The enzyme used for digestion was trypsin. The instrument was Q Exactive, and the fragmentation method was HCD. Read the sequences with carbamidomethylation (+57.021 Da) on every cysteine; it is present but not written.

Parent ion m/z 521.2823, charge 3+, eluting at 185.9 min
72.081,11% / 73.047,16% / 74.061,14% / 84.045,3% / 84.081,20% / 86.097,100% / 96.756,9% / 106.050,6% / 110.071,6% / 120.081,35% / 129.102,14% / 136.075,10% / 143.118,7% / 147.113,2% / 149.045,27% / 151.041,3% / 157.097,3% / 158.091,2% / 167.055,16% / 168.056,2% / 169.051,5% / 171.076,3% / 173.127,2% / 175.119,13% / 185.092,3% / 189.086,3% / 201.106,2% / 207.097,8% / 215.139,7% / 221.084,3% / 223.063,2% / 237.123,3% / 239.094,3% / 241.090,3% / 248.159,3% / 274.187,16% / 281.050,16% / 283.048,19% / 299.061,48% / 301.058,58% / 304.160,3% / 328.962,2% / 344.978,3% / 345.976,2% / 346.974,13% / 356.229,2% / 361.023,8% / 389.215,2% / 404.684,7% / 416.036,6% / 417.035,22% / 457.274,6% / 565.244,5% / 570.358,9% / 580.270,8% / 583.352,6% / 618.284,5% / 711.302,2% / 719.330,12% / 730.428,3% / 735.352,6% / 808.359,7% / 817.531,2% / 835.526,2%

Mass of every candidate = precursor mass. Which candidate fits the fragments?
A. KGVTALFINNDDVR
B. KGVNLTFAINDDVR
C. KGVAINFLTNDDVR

Select C (KGVAINFLTNDDVR).

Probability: 99%
Peaks accounted for: 175.119 y1 | 274.187 y2 | 389.215 y3 | 618.284 y5 | 719.330 y6 | 356.229 b4 | 583.352 b6 | 730.428 b7 | 158.091 y1-NH3 | 72.081 Imm-V | 74.061 Imm-T | 84.081 Imm-K-NH3 | 86.097 Imm-L/I | 120.081 Imm-F